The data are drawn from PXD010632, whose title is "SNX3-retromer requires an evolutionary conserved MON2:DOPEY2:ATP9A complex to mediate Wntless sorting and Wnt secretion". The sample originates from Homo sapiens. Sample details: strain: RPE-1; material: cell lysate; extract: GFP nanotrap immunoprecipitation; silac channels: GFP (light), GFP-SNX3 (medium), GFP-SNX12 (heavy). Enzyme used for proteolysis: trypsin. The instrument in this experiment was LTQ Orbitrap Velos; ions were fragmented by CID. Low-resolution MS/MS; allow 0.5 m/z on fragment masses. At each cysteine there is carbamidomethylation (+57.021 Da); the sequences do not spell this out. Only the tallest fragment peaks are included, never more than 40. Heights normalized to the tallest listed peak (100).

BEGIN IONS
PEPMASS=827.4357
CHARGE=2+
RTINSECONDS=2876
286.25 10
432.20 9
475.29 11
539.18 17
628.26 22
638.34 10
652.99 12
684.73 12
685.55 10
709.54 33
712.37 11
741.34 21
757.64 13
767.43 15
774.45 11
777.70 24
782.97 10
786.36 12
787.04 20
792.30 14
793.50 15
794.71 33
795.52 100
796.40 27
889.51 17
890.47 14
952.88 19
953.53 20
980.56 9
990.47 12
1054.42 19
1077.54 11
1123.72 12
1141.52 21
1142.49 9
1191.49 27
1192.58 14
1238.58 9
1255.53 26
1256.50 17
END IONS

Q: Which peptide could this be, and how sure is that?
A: TALINSTGEEVAM[+15.9949]R[+10.0083]K[+8.0142]
Est. probability: 99%

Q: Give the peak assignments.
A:
* 539.18 = y4
* 638.34 = y5
* 767.43 = y6
* 953.53 = y8
* 1054.42 = y9
* 1141.52 = y10
* 1255.53 = y11
* 628.26 = y11 2+
* 684.73 = y12 2+
* 286.25 = b3
* 1238.58 = y11-NH3
* 741.34 = b8-NH3 or y13 2+
* 1142.49 = y10 M+1
* 1256.50 = y11 M+1

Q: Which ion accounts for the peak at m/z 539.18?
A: What appears at m/z 539.18 is y4, namely the last 4 residues (AMRK), charge 1+.

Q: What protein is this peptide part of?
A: Prelamin-A/C (LMNA, P02545), residues 528 to 542.

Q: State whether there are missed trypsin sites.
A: The peptide contains none.